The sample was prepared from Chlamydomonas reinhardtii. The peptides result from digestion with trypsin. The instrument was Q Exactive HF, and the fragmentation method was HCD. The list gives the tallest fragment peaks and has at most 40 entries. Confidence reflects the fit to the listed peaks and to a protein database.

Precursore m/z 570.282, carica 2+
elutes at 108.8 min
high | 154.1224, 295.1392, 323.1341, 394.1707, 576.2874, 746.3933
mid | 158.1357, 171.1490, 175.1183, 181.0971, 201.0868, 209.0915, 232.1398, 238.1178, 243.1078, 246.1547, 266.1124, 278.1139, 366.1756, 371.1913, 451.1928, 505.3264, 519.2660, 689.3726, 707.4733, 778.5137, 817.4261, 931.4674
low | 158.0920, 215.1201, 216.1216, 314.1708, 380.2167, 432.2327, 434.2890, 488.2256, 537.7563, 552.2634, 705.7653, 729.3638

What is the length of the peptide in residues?
Length: 12 residues.

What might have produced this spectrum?
1. [Gln->pyro-Glu]-QPGGAGLGSWAR (0.99)

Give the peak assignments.
158.0920 (y1-NH3), 175.1183 (y1), 181.0971 (a2), 209.0915 (b2), 238.1178 (a3), 243.1078 (internal GGAG), 246.1547 (y2), 266.1124 (b3), 295.1392 (a4), 323.1341 (b4), 366.1756 (a5), 394.1707 (b5), 432.2327 (y3), 451.1928 (b6), 519.2660 (y4), 576.2874 (y5), 689.3726 (y6), 729.3638 (y7-NH3), 746.3933 (y7), 817.4261 (y8), 931.4674 (y10)